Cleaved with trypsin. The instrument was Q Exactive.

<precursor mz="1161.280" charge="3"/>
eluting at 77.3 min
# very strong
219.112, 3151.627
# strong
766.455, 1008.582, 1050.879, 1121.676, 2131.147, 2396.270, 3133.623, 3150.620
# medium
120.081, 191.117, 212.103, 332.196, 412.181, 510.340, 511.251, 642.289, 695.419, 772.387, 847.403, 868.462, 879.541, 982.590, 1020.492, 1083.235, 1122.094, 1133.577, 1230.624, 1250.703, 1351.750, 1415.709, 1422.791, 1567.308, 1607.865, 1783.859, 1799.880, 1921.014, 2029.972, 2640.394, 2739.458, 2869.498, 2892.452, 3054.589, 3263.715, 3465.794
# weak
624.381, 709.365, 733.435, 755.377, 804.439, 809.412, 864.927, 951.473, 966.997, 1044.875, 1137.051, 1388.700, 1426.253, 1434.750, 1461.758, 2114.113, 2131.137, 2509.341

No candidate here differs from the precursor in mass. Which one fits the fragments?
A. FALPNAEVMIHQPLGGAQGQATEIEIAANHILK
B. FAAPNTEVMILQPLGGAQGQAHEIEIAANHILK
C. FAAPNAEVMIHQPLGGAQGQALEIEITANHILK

FALPNAEVMIHQPLGGAQGQATEIEIAANHILK, candidate A. A count of matched b and y ions gives 24 for A, 10 for B and 5 for C.

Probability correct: 0.99
Ion assignments:
120.081	immonium F
191.117	a2
212.103	int PN
219.112	b2
332.196	b3
412.181	int PNAE
510.340	y4
511.251	int PNAEV
624.381	y5
642.289	int PNAEVM
695.419	y6
766.455	y7
804.439	y15++
868.462	y16++
879.541	y8
1008.582	y9
1050.879	y30+++
1121.676	y10
1250.703	y11
1351.750	y12
1422.791	y13
1426.253	y27-NH3++
1434.750	y27++
1461.758	y28-NH3++
1567.308	y30-NH3++
1607.865	y15
1921.014	y19
2114.113	y21-NH3
2131.147	y21
2396.270	y23
2509.341	y24
2640.394	y25
2739.458	y26
3133.623	y30-NH3
3150.620	y30
3151.627	y30 M+1
3263.715	y31